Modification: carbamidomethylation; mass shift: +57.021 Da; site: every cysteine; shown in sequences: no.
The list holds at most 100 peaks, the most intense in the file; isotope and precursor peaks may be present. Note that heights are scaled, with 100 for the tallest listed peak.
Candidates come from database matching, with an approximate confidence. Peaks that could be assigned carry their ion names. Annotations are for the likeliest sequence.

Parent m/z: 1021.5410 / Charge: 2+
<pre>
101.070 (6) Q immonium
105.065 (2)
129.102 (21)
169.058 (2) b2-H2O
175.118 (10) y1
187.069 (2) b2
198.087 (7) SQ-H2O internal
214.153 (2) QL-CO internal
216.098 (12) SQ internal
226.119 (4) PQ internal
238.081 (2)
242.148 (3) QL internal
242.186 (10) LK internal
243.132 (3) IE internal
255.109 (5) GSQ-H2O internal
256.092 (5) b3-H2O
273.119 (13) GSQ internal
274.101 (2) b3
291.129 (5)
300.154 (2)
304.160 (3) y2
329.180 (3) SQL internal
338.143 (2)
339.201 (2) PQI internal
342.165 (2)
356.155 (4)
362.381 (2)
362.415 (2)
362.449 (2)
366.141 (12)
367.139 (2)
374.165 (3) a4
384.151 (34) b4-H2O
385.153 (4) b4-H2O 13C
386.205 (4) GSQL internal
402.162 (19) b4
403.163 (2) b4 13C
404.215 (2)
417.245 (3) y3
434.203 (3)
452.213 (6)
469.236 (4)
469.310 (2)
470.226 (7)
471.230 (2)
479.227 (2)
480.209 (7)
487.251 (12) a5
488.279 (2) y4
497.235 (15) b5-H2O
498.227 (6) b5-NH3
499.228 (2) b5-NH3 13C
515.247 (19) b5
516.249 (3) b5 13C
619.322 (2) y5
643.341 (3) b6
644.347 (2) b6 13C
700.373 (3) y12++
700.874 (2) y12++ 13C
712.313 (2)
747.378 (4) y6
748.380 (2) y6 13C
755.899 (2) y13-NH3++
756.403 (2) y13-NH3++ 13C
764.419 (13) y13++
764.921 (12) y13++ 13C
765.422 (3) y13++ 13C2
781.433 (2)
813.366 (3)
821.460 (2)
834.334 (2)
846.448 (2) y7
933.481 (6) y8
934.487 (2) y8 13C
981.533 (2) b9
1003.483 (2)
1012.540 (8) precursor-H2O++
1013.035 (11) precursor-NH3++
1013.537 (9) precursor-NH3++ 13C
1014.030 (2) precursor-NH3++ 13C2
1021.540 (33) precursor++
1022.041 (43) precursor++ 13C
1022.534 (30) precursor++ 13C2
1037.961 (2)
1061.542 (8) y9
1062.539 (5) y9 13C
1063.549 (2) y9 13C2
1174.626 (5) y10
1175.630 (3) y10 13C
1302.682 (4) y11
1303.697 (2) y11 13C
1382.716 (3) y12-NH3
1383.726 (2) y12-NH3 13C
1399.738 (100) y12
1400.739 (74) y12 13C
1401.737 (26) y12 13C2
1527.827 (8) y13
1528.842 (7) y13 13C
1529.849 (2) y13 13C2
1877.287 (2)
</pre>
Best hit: EGSQLKPQIQSVQMAIER, 99%
Modified residues: none; Chemical formula: C86H148N26O29S; Calculated monoisotopic mass: 2041.0626 Da; Precursor mass error: +2.4 ppm; Share of listed intensity explained: 86%

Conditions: Cleavage enzyme: trypsin. Acquired on Q Exactive HF.